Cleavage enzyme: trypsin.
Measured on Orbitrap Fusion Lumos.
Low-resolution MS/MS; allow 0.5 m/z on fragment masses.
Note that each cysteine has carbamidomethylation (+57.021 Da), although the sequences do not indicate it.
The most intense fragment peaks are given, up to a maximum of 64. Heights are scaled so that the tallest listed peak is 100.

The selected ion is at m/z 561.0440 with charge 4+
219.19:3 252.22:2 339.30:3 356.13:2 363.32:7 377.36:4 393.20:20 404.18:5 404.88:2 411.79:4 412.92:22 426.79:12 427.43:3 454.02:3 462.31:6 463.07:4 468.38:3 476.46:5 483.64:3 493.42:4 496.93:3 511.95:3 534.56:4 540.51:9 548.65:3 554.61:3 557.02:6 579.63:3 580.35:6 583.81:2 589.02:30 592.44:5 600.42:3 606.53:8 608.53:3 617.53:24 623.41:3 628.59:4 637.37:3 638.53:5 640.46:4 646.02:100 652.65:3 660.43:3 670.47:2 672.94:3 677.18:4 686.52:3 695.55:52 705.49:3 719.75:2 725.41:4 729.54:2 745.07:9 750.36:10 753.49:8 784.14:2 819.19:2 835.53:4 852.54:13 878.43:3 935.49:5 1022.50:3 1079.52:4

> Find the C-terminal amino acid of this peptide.
R, that is, arginine.

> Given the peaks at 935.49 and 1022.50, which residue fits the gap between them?
Observed difference: 87.01. Matching residue: serine (S). Residue mass: 87.03.

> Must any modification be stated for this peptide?
No, nothing to report.

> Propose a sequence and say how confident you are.
NHKIIFVVGGPGSGKGTQCER
Confidence: almost certain
Not ruled out: none

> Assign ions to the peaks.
{"252.22": "b2+", "393.20": "y11+++", "426.79": "b7++", "493.42": "b4+", "540.51": "y10++", "589.02": "y11++", "592.44": "y4+", "606.53": "b5+", "617.53": "y12++", "646.02": "y13++", "695.55": "y14++", "745.07": "y15++", "750.36": "y6+", "753.49": "b6+", "835.53": "b7-NH3+", "852.54": "b7+", "878.43": "y7+", "935.49": "y8+", "1022.50": "y9+", "1079.52": "y10+"}

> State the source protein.
Adenylate kinase isoenzyme 1 (AK1, A0A6J0TPN0), residues 8 to 28.

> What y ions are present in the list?
y4, y6, y7, y8, y9, y10, y11, y12, y13, y14 and y15.